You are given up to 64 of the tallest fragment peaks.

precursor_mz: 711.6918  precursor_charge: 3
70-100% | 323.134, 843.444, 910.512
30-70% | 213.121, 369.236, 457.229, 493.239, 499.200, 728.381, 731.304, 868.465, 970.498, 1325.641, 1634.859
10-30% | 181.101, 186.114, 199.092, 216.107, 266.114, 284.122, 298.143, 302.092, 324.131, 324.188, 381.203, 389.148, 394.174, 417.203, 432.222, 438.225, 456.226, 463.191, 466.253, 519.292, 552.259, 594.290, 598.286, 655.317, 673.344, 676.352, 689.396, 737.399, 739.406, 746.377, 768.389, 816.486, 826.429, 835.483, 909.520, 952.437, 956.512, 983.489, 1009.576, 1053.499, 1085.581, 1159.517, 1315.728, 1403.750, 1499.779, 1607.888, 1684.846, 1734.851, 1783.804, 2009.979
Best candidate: DPANTVYSTVEIPKKMENP
Reliability: 90%
Chemical formula: C93H149N23O32S
Theoretical neutral mass: 2132.0460 Da
Precursor error: +3.6 ppm
Share of listed intensity explained: 24%
Backbone bonds with an ion: 8 of 18
Protein: SLAM family member 7 (SLAMF7, Q9NQ25)
Protein positions: 298-316
Species: Homo sapiens
Observed mass: 2132.054 Da
Explained peaks: 746.377: y6, 843.444: y7, 956.512: y8, 1085.581: y9, 768.389: y13^2, 1634.859: y14, 868.465: y15^2, 284.122: b3, 598.286: b6, 728.381: y6-18, 826.429: y7-17, 266.114: b3-18, 1159.517: b11-18, 417.203: internal STVE

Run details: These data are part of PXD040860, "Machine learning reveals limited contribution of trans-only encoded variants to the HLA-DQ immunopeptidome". Species: Homo sapiens. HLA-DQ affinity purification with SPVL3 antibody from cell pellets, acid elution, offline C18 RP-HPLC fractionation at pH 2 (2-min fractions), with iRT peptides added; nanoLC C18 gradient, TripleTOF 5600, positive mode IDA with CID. The sample: run type: fraction series; strain: IHW09052; material: HLA-homozygous B lymphoblastoid cells; medium: RPMI with 15% fetal bovine serum and sodium pyruvate; extract: HLA-DQ-bound peptides (SPVL3 antibody affinity eluate); fraction: RP-HPLC fraction 21. There was no protease digestion in this experiment. Data were collected on TripleTOF 5600.